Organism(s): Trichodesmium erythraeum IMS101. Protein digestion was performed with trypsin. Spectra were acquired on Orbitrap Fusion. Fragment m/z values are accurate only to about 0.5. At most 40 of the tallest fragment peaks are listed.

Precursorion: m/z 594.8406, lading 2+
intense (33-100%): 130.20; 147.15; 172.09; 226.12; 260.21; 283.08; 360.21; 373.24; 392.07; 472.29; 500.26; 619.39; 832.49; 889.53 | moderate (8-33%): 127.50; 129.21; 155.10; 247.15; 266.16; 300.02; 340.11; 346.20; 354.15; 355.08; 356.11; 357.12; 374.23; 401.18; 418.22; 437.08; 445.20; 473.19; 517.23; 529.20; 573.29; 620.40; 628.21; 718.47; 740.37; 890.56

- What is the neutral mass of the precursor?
  1187.667 Da; that is (m/z − 1.00728) times 2.

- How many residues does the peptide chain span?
  Length: 11 residues.

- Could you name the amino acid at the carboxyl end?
  K (lysine).

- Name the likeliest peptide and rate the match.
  {"GNQGNVFVLIK": "very high"}

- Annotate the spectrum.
  - y1, 147.15
- y2, 260.21
- y3, 373.24
- y4, 472.29
- y5, 619.39
- y6, 718.47
- y6++, 360.21
- y7, 832.49
- y8, 889.53
- y8++, 445.20
- b2, 172.09
- b3, 300.02
- b4, 357.12
- b2-NH3, 155.10
- b3-NH3, 283.08
- b4-NH3, 340.11
- y3 isotope, 374.23
- y4 isotope, 473.19
- y5 isotope, 620.40
- y8 isotope, 890.56

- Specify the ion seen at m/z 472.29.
  The peak at m/z 472.29 is y4: the last 4 residues (VLIK), charge 1+.

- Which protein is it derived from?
  PAP fibrillin (Tery_4591, Q10W07), residues 183 to 193.

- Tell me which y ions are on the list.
  y1, y2, y3, y4, y5, y6, y7 and y8.

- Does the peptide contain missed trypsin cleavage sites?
  No site was missed.